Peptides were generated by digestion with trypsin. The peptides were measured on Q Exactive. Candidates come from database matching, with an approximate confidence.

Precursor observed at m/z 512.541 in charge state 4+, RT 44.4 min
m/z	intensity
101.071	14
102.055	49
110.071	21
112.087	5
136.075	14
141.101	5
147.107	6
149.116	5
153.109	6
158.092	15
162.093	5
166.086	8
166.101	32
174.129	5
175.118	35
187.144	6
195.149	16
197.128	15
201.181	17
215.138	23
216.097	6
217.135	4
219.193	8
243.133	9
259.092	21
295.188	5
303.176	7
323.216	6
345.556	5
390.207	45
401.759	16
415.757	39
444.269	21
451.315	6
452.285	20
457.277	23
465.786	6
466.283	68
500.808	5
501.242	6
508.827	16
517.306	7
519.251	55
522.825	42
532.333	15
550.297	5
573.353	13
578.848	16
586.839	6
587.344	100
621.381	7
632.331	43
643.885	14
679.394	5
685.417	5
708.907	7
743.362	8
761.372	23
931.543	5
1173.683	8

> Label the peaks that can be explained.
175.118 y1+ +R | 303.176 y2+ +Q | 390.207 y3+ +S | 519.251 y4+ +E | 632.331 y5+ +L | 761.372 y6+ +E | 295.188 b2++ +[iTRAQ8plex]-RQ | 415.757 b4++ +IQ | 466.283 b5++ +T | 522.825 b6++ +L | 1173.683 b7+ +E | 587.344 b7++ | 643.885 b8++ +I | 158.092 y1-NH3+ | 501.242 y4-H2O+ | 743.362 y6-H2O+ | 685.417 b3-NH3+ | 457.277 b5-H2O++ | 187.144 int. TL-CO | 197.128 int. TL-H2O | 215.138 int. TL | 216.097 int. SQ | 243.133 int. LE | 101.071 Imm-Q | 102.055 Imm-E | 112.087 Imm-R-NH3

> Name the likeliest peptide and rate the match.
[iTRAQ8plex]-RQIQTLEIELESQR
Reliability: 99%

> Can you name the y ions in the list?
y1, y2, y3, y4, y5 and y6.

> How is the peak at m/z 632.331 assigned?
m/z 632.331: y5+, the last 5 residues (LESQR), charge 1+.

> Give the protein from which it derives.
Keratin (A0A5A4CYN7), residues 51 to 64.

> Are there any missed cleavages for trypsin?
1, on the C-terminal side of R1.